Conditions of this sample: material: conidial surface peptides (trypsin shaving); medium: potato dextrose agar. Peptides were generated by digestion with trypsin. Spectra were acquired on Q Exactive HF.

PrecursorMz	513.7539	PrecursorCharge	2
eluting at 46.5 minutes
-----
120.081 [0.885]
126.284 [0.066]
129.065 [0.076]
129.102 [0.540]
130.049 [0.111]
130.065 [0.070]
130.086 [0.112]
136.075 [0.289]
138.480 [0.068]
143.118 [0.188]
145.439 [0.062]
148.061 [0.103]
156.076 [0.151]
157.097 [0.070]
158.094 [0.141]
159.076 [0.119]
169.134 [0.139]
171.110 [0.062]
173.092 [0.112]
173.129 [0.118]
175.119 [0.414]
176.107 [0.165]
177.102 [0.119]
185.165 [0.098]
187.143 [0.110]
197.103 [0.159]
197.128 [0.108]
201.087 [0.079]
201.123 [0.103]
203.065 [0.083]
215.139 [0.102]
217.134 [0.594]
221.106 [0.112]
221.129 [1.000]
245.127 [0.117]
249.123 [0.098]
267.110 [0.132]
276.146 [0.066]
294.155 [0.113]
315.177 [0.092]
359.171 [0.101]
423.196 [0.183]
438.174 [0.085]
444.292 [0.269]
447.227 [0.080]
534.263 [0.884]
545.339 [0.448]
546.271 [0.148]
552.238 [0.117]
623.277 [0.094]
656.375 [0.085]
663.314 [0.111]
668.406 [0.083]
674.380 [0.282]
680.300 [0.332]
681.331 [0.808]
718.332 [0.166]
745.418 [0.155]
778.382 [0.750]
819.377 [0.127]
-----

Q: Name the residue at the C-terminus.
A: Arginine, i.e. R.

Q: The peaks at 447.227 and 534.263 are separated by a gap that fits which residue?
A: The match is serine (S): gap 87.036, residue mass 87.032.

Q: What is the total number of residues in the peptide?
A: Length: 9 residues.

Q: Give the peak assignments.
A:
221.129	a2
120.081	imm F
534.263	y5
681.331	y6
778.382	y7
175.119	y1
158.094	y1-NH3
159.076	int(SA)
245.127	y2-NH3
663.314	y6-H2O
359.171	y3-NH3
249.123	b2
447.227	y4

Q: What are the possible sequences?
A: TFPFSANSR - 99%

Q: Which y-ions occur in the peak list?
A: y1, y4, y5, y6 and y7.

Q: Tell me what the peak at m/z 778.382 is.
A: m/z 778.382 is assigned as y7, that is, the last 7 residues (PFSANSR), charge 1+.

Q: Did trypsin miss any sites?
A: None.